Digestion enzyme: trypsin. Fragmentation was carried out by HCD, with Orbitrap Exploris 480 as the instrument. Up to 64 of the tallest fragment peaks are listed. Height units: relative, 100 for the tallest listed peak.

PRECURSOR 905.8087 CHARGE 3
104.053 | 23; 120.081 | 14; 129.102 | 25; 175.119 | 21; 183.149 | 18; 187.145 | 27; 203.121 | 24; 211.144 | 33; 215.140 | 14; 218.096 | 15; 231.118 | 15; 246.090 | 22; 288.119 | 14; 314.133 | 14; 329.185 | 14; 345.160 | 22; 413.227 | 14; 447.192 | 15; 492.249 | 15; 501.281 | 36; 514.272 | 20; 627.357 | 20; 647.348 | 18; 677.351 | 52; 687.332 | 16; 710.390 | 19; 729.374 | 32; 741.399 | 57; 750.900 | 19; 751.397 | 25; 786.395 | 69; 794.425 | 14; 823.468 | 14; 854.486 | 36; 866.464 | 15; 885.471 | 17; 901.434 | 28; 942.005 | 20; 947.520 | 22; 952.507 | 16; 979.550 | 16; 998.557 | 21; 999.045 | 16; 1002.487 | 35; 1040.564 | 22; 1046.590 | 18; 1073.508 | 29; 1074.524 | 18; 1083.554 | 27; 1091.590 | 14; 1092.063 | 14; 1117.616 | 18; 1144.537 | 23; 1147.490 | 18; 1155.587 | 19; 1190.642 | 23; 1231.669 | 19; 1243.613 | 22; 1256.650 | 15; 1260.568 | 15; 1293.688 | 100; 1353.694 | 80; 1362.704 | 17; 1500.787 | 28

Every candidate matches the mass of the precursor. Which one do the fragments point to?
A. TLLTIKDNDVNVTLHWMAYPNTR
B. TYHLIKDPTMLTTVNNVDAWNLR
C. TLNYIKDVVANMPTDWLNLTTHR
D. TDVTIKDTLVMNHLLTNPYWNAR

C, that is, TLNYIKDVVANMPTDWLNLTTHR. The counts of b and y ions that match are 2 for A, 1 for B, 19 for C and 1 for D.

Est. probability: 0.99
Matched peaks:
* 1353.694 = y11
* 741.399 = y6
* 677.351 = y11²⁺
* 854.486 = y7
* 187.145 = a2
* 104.053 = imm. M
* 1040.564 = y8
* 947.520 = b8
* 175.119 = y1
* 627.357 = y5
* 514.272 = y4
* 1231.669 = b11
* 1155.587 = y9
* 1117.616 = b10
* 1046.590 = b9
* 1362.704 = b12
* 1256.650 = y10
* 492.249 = b4
* 215.140 = b2
* 329.185 = b3
* 314.133 = internal-PTD
* 413.227 = y3
Probable co-eluting peptide: NMVTGAAQMDGAILVVAATDGPMPQTR (3+), giving b2 246.090, b3 345.160, y4 501.281, y6 729.374, y7 786.395, y10 1073.508, y11 1144.537, b12 1147.490, y12 1243.613, b13 1260.568